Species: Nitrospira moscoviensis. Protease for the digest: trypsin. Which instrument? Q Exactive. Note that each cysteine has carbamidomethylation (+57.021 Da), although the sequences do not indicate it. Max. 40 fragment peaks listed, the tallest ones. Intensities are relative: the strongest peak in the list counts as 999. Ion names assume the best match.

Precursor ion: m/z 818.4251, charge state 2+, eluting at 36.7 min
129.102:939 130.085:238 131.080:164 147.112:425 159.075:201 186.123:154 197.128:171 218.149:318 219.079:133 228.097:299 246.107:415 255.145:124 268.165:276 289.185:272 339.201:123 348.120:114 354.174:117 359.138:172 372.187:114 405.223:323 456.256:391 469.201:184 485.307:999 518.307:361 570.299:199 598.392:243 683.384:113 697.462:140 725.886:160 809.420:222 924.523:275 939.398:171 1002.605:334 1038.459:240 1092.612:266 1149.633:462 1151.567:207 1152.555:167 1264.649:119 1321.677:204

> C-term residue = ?
K, lysine.

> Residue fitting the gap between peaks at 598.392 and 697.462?
Taking the difference yields 99.070, in agreement with valine (V), residue mass 99.068.

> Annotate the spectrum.
- y_1 +K, 147.112
- y_2 +A, 218.149
- y_3 +A, 289.185
- y_5 +PV, 485.307
- y_6 +I, 598.392
- y_7 +V, 697.462
- y_10 +PAH, 1002.605
- b_2 +SA, 159.075
- b_3 +S, 246.107
- b_9, 939.398
- b_10 +V, 1038.459
- y_1-H2O, 129.102
- y_1-NH3, 130.085
- b_3-H2O, 228.097
- b_4-H2O, 359.138
- a_2, 131.080
- precursor-H2O 2+, 809.420
- int PV, 197.128
- int SM, 219.079
- int PVA, 268.165
- int PVAA, 339.201
- int SME, 348.120
- int PAHV, 405.223
- int PAHVI, 518.307

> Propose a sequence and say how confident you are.
SASMEQPAHVIPVAAK
Match confidence: high, 99%
Likely also present: EGKGDGPAGAILNPSPR/2 at m/z 818.42, with b_4 372.187, y_4 456.256, y_5 570.299, y_6 683.384, y_9 924.523, y_11 1092.612, y_12 1149.633, y_14 1321.677